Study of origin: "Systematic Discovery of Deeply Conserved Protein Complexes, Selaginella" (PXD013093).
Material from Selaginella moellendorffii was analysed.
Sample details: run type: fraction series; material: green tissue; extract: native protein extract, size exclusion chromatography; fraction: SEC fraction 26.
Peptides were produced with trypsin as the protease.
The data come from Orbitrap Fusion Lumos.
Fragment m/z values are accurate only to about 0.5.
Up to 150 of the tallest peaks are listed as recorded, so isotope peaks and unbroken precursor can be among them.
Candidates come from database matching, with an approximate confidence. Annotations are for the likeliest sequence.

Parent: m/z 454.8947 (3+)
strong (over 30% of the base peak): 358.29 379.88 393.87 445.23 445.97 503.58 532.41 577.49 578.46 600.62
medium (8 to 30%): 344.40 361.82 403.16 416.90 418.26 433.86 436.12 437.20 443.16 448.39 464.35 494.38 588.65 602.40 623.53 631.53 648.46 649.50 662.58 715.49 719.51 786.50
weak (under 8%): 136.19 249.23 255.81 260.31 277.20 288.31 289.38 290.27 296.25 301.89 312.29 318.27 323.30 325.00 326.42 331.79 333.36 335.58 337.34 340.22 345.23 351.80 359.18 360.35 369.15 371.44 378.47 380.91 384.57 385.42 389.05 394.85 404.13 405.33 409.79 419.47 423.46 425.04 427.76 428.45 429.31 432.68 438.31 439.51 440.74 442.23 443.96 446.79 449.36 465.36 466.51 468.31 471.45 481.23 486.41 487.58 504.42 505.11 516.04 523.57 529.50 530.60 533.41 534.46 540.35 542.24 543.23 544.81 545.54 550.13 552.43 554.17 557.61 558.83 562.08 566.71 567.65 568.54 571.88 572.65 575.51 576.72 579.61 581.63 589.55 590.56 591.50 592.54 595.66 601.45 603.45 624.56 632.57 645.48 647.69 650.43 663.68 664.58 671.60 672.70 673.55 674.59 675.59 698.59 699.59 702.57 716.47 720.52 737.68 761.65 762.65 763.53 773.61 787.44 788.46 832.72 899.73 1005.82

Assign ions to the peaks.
{"333.36": "y2 +WK", "464.35": "y3 +M", "577.49": "y4 +I", "648.46": "y5 +A", "761.65": "y6 +I", "503.58": "y8(2+) +PM[Oxidation]", "600.62": "y10(2+) +GH", "602.40": "b5", "715.49": "b6 +I", "786.50": "b7 +A", "393.87": "b7(2+)", "358.29": "b3 or b6(2+)", "465.36": "y3 iso1", "578.46": "y4 iso1", "603.45": "b5 iso1", "649.50": "y5 iso1", "716.47": "b6 iso1", "762.65": "y6 iso1", "787.44": "b7 iso1"}

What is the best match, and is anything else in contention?
YGHPM[Oxidation]IAIMWK
Confidence in the match: very strong
Also possible: none

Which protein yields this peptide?
FAD-binding domain-containing protein (SELMODRAFT_447003, D8SVZ3), residues 127 to 137; it is shared, with other genes numbering 1.

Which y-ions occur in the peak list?
y2, y3, y4, y5, y6, y8 and y10.

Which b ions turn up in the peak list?
b5, b6 and b7.